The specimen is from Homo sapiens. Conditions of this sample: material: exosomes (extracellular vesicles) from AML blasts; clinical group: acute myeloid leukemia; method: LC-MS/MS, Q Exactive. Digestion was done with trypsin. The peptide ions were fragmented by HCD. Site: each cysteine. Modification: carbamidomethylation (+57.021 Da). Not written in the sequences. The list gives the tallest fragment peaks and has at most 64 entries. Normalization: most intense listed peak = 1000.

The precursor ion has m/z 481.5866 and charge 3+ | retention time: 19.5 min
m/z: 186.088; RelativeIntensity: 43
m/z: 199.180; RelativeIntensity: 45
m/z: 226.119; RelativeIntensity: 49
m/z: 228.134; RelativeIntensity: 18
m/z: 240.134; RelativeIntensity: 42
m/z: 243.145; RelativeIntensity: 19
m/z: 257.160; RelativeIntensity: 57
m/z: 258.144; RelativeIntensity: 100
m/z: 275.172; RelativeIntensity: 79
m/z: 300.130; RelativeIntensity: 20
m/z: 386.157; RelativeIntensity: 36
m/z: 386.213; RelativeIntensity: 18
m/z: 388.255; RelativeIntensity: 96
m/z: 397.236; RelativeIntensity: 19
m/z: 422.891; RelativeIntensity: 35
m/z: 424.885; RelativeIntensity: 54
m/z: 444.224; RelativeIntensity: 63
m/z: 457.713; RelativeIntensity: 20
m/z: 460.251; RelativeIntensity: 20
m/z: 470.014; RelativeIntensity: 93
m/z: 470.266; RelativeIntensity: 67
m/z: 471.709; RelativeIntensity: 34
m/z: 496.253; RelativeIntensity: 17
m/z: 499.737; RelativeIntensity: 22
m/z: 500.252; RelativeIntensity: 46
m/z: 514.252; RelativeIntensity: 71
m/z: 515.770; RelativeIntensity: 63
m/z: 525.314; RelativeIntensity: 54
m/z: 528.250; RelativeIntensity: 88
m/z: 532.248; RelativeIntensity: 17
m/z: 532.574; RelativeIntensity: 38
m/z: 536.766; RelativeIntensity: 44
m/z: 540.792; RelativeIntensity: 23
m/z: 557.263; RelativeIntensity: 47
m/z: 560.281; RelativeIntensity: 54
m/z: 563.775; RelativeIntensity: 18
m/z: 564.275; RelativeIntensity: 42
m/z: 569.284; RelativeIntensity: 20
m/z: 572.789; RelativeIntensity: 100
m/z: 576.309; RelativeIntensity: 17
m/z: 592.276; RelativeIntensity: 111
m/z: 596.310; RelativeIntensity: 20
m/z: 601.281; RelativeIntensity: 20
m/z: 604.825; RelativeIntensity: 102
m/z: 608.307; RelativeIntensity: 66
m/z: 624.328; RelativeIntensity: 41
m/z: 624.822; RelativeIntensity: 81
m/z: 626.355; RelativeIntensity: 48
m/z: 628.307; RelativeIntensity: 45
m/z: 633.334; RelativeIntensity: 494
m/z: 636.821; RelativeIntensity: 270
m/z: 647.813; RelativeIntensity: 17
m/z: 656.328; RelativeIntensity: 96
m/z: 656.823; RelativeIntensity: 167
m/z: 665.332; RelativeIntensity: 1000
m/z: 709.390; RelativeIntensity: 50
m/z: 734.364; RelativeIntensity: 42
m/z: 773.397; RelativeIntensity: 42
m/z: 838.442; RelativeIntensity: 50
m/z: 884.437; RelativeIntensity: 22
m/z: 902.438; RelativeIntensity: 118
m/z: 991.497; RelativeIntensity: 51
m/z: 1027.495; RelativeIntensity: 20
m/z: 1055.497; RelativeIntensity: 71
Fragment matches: 186.09 is internal AN, 228.13 is b3+, 243.15 is internal NK, 257.16 is y2-H2O+, 258.14 is y2-NH3+, 275.17 is y2+, 300.13 is internal GGAN, 388.26 is y3+, 424.89 is y11+++, 460.25 is parent-CH4SO+++, 515.77 is y8++, 525.31 is y4+, 528.25 is b10++, 540.79 is y9-CH4SO++, 564.28 is y9-NH3++, 572.79 is y9++, 576.31 is y10-CH4SO++, 604.83 is y11-CH4SO++, 608.31 is y10++, 626.36 is y5+, 628.31 is y11-NH3++, 633.33 is y12-CH4SO++, 636.82 is y11++, 656.33 is y12-H2O++, 656.82 is y12-NH3++, 665.33 is y12++, 773.40 is y6+, 838.44 is y7-CH4SO+, 884.44 is y7-H2O+, 902.44 is y7+, 991.50 is b10-CH4SO+, 1027.50 is a10+, 1055.50 is b10+
First choice: LGGANKEM(+15.99)THLQK, 0.99
Chemical formula: C60H103N19O20S
Monoisotopic mass: 1441.7347 Da
Intensity explained: 73%
Cleavages seen: 11 of 12
From protein: Structural maintenance of chromosomes protein 1A (SMC1A, Q14683)
Residues: 898-910
Species: Homo sapiens
Order taken from the database: Q12-K13